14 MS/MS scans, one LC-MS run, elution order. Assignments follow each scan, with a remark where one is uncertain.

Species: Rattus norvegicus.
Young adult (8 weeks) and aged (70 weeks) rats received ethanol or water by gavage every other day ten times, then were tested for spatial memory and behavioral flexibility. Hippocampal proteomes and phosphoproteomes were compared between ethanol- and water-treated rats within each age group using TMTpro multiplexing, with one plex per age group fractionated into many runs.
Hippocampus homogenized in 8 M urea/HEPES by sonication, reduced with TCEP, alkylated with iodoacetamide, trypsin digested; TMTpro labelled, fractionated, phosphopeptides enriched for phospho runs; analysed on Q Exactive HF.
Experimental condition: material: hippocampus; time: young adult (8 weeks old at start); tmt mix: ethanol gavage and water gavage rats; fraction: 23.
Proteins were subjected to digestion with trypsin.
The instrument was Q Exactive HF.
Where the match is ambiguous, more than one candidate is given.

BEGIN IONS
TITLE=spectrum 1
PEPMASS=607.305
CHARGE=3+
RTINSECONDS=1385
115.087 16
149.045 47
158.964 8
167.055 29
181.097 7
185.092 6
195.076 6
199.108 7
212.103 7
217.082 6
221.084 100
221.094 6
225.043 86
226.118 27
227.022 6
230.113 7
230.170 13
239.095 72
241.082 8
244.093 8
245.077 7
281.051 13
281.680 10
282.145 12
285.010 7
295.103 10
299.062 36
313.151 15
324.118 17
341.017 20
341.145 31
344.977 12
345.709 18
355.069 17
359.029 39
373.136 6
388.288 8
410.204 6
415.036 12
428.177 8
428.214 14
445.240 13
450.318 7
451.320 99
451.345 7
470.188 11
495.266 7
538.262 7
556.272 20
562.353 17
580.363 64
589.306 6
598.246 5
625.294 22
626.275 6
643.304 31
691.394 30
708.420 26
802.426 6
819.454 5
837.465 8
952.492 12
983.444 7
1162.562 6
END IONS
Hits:
- PTTQQSPQDEQEK[+304.2071] | near certain
Ion assignments: 451.320 (y1), 580.363 (y2), 341.145 (int. PQD), 643.304 (b6), 691.394 (y3-NH3), 708.420 (y3), 625.294 (b6-H2O), 556.272 (b5), 345.709 (y3-H2O^2), 562.353 (y2-H2O), 313.151 (int. QSP), 428.214 (b4), 282.145 (b3-H2O), 952.492 (y5), 470.188 (int. PQDE), 281.680 (y2-H2O^2), 837.465 (y4), 428.177 (int. SPQD), 538.262 (b5-H2O), 181.097 (b2-H2O), 983.444 (b9), 199.108 (b2), 373.136 (int. QDE), 626.275 (b6-NH3), 410.204 (b4-H2O), 589.306 (y7^2), 598.246 (int. PQDEQ), 819.454 (y4-H2O)

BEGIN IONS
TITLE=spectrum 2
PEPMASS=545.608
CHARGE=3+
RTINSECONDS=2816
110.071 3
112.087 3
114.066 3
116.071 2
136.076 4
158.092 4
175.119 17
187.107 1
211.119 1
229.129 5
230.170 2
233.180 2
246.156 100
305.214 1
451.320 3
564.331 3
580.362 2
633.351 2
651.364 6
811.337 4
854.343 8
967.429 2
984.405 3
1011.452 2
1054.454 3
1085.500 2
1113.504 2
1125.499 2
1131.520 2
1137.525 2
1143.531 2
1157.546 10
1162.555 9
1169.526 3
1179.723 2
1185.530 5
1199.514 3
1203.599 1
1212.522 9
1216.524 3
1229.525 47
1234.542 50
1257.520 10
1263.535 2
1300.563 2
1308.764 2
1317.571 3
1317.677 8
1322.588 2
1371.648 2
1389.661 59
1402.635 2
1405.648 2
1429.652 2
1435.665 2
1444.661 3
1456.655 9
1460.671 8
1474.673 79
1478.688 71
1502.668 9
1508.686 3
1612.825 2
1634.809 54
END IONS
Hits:
- [+304.2071]-TSASIGSLC[+57.0215]ADAR with a sodium ion in place of a proton (+21.982 Da) (unlocalised) | toss-up
Ion assignments: 246.156 (y2), 1389.661 (b11), 1634.809 (prec), 175.119 (y1), 1212.522 (y12-NH3), 854.343 (y8-NH3), 651.364 (b4), 229.129 (y2-NH3), 158.092 (y1-NH3), 564.331 (b3), 1054.454 (y10-NH3), 112.087 (R-NH3 immonium), 633.351 (b4-H2O), 1125.499 (y11-NH3), 1371.648 (b11-H2O), 967.429 (y9-NH3), 305.214 (tag ion)

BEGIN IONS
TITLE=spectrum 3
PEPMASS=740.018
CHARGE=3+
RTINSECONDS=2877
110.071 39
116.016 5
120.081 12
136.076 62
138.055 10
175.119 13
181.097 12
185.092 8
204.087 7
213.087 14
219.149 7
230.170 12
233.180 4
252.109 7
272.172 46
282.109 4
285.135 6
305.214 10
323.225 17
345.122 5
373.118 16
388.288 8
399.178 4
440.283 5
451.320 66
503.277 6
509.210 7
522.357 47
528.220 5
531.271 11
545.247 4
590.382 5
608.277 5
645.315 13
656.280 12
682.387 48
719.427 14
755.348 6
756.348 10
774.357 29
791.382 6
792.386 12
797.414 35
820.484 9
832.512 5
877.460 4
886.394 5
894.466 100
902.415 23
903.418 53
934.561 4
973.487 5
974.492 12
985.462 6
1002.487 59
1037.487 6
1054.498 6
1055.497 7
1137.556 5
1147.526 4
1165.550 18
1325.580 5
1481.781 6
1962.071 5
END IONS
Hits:
- FVFHNEQVYC[+57.0215]PDC[+57.0215]AK[+304.2071] | near certain
Ion assignments: 894.466 (y5), 451.320 (y1), 136.076 (Y immonium), 682.387 (y3), 522.357 (y2), 110.071 (H immonium), 797.414 (y4), 774.357 (b6), 902.415 (b7), 373.118 (int. C[+57.0215]PD), 213.087 (int. PD), 645.315 (b5), 120.081 (F immonium), 531.271 (b4), 305.214 (tag ion), 756.348 (b6-H2O), 185.092 (int. PD-CO), 219.149 (a2), 1055.497 (y6 isotope), 252.109 (int. HN), 509.210 (int. HNEQ), 285.135 (int. FH), 503.277 (a4), 1054.498 (y6), 528.220 (int. FHNE), 399.178 (int. FHN), 1147.526 (b9-NH3)

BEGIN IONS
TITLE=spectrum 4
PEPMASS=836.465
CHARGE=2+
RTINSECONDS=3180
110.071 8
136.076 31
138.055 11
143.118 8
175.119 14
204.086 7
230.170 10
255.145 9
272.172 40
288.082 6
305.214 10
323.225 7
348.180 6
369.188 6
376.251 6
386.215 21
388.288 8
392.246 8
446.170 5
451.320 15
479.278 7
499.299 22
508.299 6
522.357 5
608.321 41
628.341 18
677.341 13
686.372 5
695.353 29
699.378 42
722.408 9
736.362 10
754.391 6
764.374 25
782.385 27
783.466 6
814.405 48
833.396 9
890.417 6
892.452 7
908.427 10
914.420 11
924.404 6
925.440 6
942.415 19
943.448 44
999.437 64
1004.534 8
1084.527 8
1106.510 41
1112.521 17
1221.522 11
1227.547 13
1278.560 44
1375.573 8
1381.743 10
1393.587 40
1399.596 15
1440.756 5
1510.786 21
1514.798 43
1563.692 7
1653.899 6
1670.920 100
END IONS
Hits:
- [+304.2071]-AMNAAEITDK[+304.2071] | long shot
- [+304.2071]-SSSEPRGTDK[+304.2071] | long shot
More than one sequence is compatible with the scan.
Ion assignments, taking the likeliest candidate: 451.320 (y1), 305.214 (tag ion), 892.452 (b6), 376.251 (b1)

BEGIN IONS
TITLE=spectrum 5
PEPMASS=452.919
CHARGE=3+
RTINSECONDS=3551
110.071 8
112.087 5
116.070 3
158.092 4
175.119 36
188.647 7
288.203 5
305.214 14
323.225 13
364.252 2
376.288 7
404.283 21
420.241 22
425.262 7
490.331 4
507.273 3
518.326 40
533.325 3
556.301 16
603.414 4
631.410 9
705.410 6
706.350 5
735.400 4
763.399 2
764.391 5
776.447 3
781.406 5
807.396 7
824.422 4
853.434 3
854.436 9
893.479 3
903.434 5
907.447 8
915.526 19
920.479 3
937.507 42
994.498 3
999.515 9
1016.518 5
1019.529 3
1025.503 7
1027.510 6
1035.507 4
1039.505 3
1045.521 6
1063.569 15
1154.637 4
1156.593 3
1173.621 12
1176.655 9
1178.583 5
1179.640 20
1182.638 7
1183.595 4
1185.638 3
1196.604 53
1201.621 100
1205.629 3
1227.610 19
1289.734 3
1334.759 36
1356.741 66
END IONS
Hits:
- [+304.2071]-DITAALAAER + a sodium ion in place of a proton (+21.982 Da) (site open) | very likely
Ion assignments: 1356.741 (prec), 937.507 (y9), 175.119 (y1), 420.241 (b1), 305.214 (tag ion), 807.396 (y8-NH3), 1182.638 (b9), 705.410 (b4), 112.087 (R-NH3 immonium), 706.350 (y7-NH3), 158.092 (y1-NH3), 1154.637 (a9), 824.422 (y8), 533.325 (b2), 920.479 (y9-NH3), 776.447 (b5)

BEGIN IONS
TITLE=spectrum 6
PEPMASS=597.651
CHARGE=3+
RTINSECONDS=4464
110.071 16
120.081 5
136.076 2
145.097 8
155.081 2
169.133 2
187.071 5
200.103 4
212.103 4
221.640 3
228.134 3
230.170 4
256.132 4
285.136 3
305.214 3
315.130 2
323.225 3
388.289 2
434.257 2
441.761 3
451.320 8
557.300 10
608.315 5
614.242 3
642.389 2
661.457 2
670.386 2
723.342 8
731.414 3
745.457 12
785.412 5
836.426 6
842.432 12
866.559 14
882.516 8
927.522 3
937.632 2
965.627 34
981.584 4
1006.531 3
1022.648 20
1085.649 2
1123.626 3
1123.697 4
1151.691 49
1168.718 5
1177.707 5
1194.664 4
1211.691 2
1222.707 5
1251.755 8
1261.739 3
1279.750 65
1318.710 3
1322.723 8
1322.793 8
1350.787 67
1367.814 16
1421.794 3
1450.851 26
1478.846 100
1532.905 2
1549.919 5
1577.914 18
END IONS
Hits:
- [+304.2071]-HDLN[+0.9840]GLIDQAFSR | likely
Ion assignments: 110.071 (H immonium), 842.432 (b5), 557.300 (b2), 723.342 (y6), 836.426 (y7), 120.081 (F immonium), 785.412 (b4), 608.315 (y5), 305.214 (tag ion), 221.640 (b1^2), 1006.531 (y9), 670.386 (b3), 642.389 (a3)

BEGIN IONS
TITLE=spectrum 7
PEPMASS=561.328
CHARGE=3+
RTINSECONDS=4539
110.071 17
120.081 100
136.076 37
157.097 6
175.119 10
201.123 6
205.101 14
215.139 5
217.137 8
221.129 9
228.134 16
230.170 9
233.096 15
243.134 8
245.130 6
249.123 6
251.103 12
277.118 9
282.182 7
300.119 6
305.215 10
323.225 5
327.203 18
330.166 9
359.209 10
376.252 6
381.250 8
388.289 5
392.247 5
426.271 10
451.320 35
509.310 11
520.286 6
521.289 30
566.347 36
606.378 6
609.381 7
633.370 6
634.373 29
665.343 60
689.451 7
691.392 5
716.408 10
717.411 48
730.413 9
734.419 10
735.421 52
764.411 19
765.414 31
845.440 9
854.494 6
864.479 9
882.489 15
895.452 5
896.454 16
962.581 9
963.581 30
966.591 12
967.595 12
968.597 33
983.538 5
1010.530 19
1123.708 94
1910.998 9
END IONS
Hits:
- VQVVVTVLDYDK[+304.2071] | likely
Ion assignments: 136.076 (Y immonium), 566.347 (y2), 451.320 (y1), 327.203 (b3), 228.134 (b2), 426.271 (b4), 305.215 (tag ion), 520.286 (y6-NH3^2)

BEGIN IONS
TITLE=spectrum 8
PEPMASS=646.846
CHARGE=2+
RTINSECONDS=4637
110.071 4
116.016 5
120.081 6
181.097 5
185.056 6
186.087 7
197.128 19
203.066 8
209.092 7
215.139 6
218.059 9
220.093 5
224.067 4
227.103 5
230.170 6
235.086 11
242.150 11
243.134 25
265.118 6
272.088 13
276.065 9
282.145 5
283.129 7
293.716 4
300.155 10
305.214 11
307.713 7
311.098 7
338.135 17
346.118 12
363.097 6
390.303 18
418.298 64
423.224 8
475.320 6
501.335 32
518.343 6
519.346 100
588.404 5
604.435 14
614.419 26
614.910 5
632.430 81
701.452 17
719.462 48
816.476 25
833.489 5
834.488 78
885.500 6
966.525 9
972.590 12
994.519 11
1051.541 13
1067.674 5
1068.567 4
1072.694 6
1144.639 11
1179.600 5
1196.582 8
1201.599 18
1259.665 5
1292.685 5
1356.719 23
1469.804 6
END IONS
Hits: not identified

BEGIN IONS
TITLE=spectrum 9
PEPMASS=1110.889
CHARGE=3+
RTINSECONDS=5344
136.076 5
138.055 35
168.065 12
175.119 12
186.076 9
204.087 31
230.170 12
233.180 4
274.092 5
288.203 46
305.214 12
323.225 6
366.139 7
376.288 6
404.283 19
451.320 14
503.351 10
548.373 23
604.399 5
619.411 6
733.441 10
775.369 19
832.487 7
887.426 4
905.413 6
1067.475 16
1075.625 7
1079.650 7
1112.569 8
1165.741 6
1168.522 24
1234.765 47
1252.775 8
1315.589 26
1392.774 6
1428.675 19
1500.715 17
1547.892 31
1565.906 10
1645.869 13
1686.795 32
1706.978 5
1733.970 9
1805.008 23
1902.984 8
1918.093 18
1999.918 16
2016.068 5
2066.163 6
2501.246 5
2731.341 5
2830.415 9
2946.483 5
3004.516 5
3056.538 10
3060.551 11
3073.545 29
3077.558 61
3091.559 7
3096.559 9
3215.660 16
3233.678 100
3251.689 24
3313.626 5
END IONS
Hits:
- [+304.2071]-VVTEK[+304.2071]S[+79.9663]PTDWALFTYEGNSNDIR | toss-up
- [+304.2071]-VVTEK[+304.2071]SPT[+79.9663]DWALFTYEGNSNDIR | toss-up
The fragments leave the site open.
Ion assignments, taking the likeliest candidate: 1234.765 (b6-H3PO4), 288.203 (y2), 1547.892 (b9-H3PO4), 1315.589 (y11), 1168.522 (y10), 1805.008 (b11-H3PO4), 404.283 (b1), 775.369 (y7), 1428.675 (y12), 1918.093 (b12-H3PO4), 1067.475 (y9), 1645.869 (b9), 305.214 (tag ion), 175.119 (y1), 503.351 (b2), 733.441 (b4), 1733.970 (b10-H3PO4), 1902.984 (b11), 1165.741 (b5), 376.288 (a1), 136.076 (Y immonium), 604.399 (b3), 2016.068 (b12)

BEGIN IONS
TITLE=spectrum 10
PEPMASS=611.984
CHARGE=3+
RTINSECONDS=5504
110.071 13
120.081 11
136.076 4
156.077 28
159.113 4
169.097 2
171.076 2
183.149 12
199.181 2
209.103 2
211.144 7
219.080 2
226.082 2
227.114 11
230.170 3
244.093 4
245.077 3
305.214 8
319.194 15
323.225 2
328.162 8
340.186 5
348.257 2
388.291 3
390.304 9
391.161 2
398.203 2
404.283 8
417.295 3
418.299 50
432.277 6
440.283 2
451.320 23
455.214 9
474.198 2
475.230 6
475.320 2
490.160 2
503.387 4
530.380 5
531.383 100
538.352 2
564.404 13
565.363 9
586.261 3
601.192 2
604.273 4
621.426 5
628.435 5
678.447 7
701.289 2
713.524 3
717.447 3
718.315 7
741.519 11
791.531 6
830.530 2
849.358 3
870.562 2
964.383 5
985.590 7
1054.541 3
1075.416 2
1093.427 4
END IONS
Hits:
- [+304.2071]-IIPLEDMNEFTAH | near certain
Ion assignments: 531.383 (b2), 418.299 (b1), 156.077 (y1), 110.071 (H immonium), 183.149 (int. IP-CO), 120.081 (F immonium), 741.519 (b4), 227.114 (y2), 390.304 (a1), 455.214 (int. PLED), 328.162 (y3), 305.214 (tag ion), 985.590 (b6), 211.144 (int. IP), 718.315 (y6), 475.230 (y4), 340.186 (int. PLE), 964.383 (y8), 628.435 (b3), 244.093 (int. NE), 503.387 (a2), 604.273 (y5), 1093.427 (y9), 849.358 (y7), 713.524 (a4), 586.261 (y5-H2O), 245.077 (int. ED), 490.160 (int. EDMN), 870.562 (b5), 209.103 (y2-H2O), 1075.416 (y9-H2O), 701.289 (y6-NH3), 226.082 (int. NE-H2O), 391.161 (int. NEF)

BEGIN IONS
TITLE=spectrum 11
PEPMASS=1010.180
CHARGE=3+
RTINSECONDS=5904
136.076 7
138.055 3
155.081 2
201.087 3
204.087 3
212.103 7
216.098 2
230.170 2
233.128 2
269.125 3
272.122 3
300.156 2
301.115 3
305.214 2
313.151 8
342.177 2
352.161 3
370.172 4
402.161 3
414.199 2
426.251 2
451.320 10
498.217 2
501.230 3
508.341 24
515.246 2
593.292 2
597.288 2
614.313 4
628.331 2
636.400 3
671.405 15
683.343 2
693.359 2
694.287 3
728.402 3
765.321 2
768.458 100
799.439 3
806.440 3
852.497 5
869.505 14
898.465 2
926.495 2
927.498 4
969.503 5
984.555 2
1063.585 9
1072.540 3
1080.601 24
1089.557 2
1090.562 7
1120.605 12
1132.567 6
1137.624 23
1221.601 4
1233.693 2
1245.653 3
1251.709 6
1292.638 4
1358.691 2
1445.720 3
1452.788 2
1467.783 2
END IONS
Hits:
- VTNGELLAQYMAEAASELGPNTPYGK[+304.2071] | very likely
Ion assignments: 768.458 (y4), 508.341 (y2), 1080.601 (y7), 1137.624 (y8), 671.405 (y3), 869.505 (y5), 1120.605 (y8-NH3), 451.320 (y1), 313.151 (int. PNT), 136.076 (Y immonium), 212.103 (int. PN), 370.172 (int. GPNT), 614.313 (b6), 501.230 (b5), 301.115 (int. NGE), 402.161 (int. TNGE), 269.125 (int. GPN), 201.087 (int. AE), 1072.540 (b10-NH3), 272.122 (int. AEA), 305.214 (tag ion), 216.098 (int. TN), 1089.557 (b10), 414.199 (int. NGEL), 426.251 (y5-H2O^2), 926.495 (b9), 597.288 (b6-NH3), 300.156 (int. GEL), 155.081 (int. GP)

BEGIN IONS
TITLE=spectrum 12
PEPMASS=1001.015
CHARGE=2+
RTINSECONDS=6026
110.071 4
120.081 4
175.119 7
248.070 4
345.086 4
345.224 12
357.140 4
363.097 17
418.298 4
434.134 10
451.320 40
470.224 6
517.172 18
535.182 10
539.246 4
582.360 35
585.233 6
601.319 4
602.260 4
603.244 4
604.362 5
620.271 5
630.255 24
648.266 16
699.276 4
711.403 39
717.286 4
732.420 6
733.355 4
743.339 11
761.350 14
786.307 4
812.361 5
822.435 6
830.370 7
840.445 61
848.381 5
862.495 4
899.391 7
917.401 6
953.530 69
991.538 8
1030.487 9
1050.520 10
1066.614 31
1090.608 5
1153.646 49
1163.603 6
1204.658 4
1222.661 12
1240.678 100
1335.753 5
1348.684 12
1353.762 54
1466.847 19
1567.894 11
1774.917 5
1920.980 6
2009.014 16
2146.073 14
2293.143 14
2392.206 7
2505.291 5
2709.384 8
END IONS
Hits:
- C[+57.0215]SDATLLSSLLEEMK[+304.2071] | near certain
Ion assignments: 1240.678 (y8), 953.530 (y5), 840.445 (y4), 1353.762 (y9), 1153.646 (y7), 451.320 (y1), 711.403 (y3), 582.360 (y2), 1066.614 (y6), 630.255 (b6-H2O), 1466.847 (y10), 517.172 (b5-H2O), 363.097 (b3), 648.266 (b6), 761.350 (b7), 1222.661 (y8-H2O), 743.339 (b7-H2O), 1567.894 (y11), 535.182 (b5), 434.134 (b4), 1030.487 (b10-H2O), 830.370 (b8-H2O), 822.435 (y4-H2O), 917.401 (b9-H2O), 1335.753 (y9-H2O), 848.381 (b8), 620.271 (a6), 248.070 (b2), 345.086 (b3-H2O), 733.355 (a7)

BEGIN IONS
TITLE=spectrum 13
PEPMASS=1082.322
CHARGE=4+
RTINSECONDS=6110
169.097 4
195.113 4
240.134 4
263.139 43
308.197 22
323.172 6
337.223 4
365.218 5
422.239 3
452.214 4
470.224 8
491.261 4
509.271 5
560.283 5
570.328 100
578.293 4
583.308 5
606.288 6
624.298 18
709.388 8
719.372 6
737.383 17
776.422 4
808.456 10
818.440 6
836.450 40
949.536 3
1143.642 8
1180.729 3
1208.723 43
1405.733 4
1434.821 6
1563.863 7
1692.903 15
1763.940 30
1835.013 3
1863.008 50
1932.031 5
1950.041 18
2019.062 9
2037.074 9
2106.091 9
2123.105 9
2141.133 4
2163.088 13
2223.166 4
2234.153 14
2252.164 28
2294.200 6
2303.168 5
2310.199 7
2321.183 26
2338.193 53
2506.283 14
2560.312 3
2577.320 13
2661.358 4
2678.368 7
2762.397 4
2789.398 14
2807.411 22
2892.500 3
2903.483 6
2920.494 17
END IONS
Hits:
- [+304.2071]-SQQQK[+304.2071]PEEEAVSSSQSPAATEIPGPLGSDLVPPLPF | very likely
Ion assignments: 570.328 (y5), 1863.008 (b11), 1208.723 (b5), 263.139 (y2), 1763.940 (b10), 2252.164 (b15), 2321.183 (b16-H2O), 308.197 (int. PPL), 1950.041 (b12), 1692.903 (b9), 2234.153 (b15-H2O), 2019.062 (b13-H2O), 2106.091 (b14-H2O), 2037.074 (b13), 470.224 (int. PAATE), 1563.863 (b8), 1434.821 (b7), 2903.483 (b22-H2O), 365.218 (int. IPGP), 1932.031 (b12-H2O), 509.271 (int. PGPLGS), 583.308 (int. PAATEI), 776.422 (b4), 195.113 (int. PP), 2661.358 (b20-H2O), 240.134 (int. PAA), 169.097 (int. PA), 1835.013 (a11), 1180.729 (a5), 2560.312 (b19-H2O), 422.239 (int. PGPLG)

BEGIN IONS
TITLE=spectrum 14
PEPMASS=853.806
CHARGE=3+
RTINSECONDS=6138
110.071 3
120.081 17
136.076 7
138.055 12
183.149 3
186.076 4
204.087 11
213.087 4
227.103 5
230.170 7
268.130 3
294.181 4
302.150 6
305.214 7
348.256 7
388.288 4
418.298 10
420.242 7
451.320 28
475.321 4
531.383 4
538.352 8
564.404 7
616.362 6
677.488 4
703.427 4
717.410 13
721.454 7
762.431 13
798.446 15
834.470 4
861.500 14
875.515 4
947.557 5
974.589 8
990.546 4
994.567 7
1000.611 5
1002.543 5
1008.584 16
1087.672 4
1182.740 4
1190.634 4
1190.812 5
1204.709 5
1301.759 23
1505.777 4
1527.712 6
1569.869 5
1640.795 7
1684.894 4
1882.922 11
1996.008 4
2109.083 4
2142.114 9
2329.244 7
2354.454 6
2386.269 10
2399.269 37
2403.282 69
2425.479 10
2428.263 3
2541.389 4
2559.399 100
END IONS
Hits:
- [+304.2071]-LLQTDDEEEAGLLELLK[+304.2071] and a sodium ion in place of a proton (+21.982 Da), position not fixed by the fragments | very likely
Ion assignments: 2559.399 (prec), 451.320 (y1), 1882.922 (b14), 418.298 (b1), 2142.114 (y16), 1640.795 (b12), 564.404 (y2), 305.214 (tag ion), 1527.712 (b11), 1569.869 (y11), 1684.894 (y12), 1996.008 (b15), 531.383 (b2), 2109.083 (b16), 990.546 (b6), 677.488 (y3), 875.515 (b5)